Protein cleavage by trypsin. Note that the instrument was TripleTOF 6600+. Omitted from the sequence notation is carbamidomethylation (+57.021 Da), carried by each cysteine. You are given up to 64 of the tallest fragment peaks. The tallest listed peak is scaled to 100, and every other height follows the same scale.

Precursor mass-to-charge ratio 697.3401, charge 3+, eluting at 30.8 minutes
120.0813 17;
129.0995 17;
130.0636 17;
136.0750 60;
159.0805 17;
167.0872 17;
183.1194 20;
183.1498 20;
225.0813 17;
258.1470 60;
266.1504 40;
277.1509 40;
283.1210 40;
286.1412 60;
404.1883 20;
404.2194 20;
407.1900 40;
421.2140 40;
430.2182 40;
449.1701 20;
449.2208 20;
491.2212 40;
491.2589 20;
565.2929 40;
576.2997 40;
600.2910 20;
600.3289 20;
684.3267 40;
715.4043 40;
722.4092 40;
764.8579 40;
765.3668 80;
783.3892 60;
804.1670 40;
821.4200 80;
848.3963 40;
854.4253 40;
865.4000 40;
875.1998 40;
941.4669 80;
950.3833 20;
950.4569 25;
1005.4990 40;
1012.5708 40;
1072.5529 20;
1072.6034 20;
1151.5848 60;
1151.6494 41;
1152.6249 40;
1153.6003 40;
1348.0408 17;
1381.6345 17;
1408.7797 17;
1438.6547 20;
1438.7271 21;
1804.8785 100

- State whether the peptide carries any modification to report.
  No, none.

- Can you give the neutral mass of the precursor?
  2088.998 Da; that is (m/z − 1.00728) times 3.

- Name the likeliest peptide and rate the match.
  {"ADVYLFDDPLSAVDEHVGK": "secure"}

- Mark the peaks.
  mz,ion
684.3267,y6
783.3892,y7 +V
854.4253,y8 +A
941.4669,y9 +S
1151.5848,y11 +PL
576.2997,y11^2
1381.6345,y13 +DD
764.8579,y14^2 +F
821.4200,y15^2 +L
1804.8785,y16 +Y
286.1412,b3 +ADV
129.0995,y1-H2O
765.3668,y7-H2O
258.1470,a3
120.0813,immonium F
136.0750,immonium Y

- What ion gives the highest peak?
  m/z 1804.8785 is y16: the last 16 residues (YLFDDPLSAVDEHVGK), charge 1+.

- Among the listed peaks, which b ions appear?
  b3.

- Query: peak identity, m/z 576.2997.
  m/z 576.2997 = y11^2; the last 11 residues (PLSAVDEHVGK), charge 2+.